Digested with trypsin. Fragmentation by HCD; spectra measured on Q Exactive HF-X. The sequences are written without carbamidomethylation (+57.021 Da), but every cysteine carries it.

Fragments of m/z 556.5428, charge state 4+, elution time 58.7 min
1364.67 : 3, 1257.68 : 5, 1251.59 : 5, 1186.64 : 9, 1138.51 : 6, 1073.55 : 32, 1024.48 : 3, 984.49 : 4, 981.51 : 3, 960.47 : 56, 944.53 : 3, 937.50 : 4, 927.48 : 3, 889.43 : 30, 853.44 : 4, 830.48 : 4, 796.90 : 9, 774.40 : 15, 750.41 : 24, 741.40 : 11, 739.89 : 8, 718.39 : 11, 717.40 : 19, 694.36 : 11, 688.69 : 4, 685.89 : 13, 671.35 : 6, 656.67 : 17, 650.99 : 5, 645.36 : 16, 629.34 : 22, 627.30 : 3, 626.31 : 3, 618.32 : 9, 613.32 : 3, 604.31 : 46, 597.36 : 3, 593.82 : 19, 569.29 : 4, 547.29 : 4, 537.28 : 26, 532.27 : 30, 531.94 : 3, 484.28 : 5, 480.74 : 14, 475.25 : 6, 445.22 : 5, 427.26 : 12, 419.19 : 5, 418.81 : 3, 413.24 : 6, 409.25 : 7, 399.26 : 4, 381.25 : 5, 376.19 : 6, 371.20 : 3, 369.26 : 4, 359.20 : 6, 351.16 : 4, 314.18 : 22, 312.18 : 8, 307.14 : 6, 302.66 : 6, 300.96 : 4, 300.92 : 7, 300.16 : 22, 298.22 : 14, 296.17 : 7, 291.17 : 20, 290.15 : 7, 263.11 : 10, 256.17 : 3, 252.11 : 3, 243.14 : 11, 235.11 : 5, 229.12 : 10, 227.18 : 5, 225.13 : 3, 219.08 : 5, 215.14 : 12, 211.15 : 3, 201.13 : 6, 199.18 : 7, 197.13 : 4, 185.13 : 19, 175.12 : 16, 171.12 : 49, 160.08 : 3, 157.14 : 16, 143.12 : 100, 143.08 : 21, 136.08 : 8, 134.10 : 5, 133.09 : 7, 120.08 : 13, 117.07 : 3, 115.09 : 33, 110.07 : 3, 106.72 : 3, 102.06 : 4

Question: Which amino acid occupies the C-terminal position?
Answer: Residue: arginine (R).

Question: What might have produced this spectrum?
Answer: {"AALDFLNHSFYNLIGKEDR": "firm, 99%"}

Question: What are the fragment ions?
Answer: y5+ = 604.31 | a2+ = 115.09 | b2+ = 143.08 | y6+ = 717.40 | y16+++ = 656.67 | y1+ = 175.12 | imm F = 120.08 | y17+++ = 694.36 | y13++ = 796.90 | y15+++ = 618.32 | imm Y = 136.08 | y12++ = 739.89 | y2+ = 290.15 | y5++ = 302.66 | y11++ = 671.35 | y6++ = 359.20 | int LDF = 376.19 | y3+ = 419.19 | y7+ = 830.48 | y4+ = 547.29 | imm E = 102.06 | y16++ = 984.49 | y14++ = 853.44 | y14+++ = 569.29 | y8+ = 944.53 | imm H = 110.07 | b3+ = 256.17 | b4+ = 371.20
Further peaks fit a co-eluting peptide: AVELALLADELGYHR, charge 3, m/z 557.31; its peaks: b2+ = 171.12 | b3+ = 300.16 | y2+ = 312.18 | b4+ = 413.24 | y3+ = 475.25 | b5+ = 484.28 | y4+ = 532.27 | b6+ = 597.36 | y5+ = 645.36 | y6+ = 774.40 | y7+ = 889.43 | y8+ = 960.47 | y9+ = 1073.55 | y10+ = 1186.64 | y11+ = 1257.68